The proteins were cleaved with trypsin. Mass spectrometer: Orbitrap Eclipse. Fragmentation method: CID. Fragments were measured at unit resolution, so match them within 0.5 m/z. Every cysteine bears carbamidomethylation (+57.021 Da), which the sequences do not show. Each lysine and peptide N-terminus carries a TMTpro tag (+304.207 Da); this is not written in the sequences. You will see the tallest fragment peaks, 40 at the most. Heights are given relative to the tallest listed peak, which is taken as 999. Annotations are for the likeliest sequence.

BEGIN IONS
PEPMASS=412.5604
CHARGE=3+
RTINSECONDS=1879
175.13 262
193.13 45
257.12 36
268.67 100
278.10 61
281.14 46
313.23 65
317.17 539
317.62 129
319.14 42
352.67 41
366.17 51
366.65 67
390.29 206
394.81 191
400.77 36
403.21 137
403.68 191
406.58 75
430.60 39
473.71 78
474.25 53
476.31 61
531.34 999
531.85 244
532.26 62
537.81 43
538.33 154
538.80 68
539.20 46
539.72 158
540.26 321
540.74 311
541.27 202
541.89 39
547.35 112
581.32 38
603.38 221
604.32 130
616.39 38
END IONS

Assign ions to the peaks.
175.13 → y1 +R
403.21 → y3 +ID
603.38 → y5 +AE
317.17 → b3(2+) +RGD
352.67 → b4(2+) +A
531.34 → b7(2+) +EID
616.39 → b3-17

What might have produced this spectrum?
RGDAEIDR, very high, 99%

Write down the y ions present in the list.
y1, y3 and y5.

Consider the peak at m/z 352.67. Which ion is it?
mz=352.67; ion=b4(2+); description=the first 4 residues (RGDA), charge 2+